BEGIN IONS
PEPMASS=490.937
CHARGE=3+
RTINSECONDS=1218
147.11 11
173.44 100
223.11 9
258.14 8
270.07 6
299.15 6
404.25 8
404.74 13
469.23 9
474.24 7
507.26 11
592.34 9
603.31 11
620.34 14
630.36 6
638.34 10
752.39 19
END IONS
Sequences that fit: {"KSYQIVNYAKEK": "very strong, 99%"}
PTMs: none
Formula: C67H107N17O20
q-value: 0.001
Source protein: Transcriptional regulator, RpiR family (CD630_20480, Q188B6)
Residues: 203-214
Protein's organism: Clostridioides difficile
Order not shown by the fragments: K1-Q4, Y8-A9, K10-E11
Explained peaks: 147.11 [y1], 258.14 [y2-H2O], 404.25 [y3], 507.26 [b4], 592.34 [a5], 603.31 [b5-NH3], 620.34 [b5], 638.34 [y5], 752.39 [y6]

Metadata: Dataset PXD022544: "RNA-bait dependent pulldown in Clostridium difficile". The origin of the sample is Clostridioides difficile 630. RNA-binding proteins of Clostridium difficile strain 630 were captured from cell lysate with biotinylated bait RNAs on streptavidin beads and identified by mass spectrometry. Protein digestion was performed with trypsin. For these measurements the instrument was Orbitrap Fusion and fragmentation was done by HCD.